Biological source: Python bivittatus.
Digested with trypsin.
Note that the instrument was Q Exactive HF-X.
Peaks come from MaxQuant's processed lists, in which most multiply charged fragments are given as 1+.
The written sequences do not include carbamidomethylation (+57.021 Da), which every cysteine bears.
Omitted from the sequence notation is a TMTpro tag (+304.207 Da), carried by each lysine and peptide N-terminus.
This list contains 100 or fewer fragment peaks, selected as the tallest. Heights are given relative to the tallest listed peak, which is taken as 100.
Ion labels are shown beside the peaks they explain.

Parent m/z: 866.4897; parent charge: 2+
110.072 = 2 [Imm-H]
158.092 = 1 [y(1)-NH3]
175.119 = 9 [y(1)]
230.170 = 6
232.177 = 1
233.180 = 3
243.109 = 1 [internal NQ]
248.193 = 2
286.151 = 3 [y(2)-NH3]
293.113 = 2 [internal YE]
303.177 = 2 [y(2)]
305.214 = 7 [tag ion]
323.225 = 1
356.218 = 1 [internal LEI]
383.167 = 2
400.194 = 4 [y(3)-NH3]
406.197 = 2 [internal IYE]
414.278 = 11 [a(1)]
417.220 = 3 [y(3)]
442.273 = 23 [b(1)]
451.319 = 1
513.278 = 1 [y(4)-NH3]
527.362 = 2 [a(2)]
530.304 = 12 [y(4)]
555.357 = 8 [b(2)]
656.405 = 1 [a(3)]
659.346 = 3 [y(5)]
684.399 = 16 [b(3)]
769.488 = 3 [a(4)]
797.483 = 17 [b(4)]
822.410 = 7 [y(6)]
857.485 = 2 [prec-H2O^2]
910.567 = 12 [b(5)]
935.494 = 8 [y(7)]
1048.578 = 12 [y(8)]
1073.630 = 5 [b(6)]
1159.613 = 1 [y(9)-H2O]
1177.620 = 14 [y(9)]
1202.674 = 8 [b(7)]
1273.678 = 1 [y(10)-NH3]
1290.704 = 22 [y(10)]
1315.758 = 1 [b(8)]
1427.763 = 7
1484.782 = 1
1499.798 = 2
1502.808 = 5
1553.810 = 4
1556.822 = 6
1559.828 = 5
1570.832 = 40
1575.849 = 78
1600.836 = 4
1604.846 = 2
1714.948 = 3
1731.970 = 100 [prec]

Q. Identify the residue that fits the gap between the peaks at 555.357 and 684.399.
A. They sit 129.042 apart, and that matches glutamate (E) (residue mass 129.043).

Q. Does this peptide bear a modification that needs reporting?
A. None to report.

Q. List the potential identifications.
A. HLEIIYEINQR, probability 99%

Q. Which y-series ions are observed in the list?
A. y1, y2, y3, y4, y5, y6, y7, y8, y9 and y10.

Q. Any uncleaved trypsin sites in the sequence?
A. No.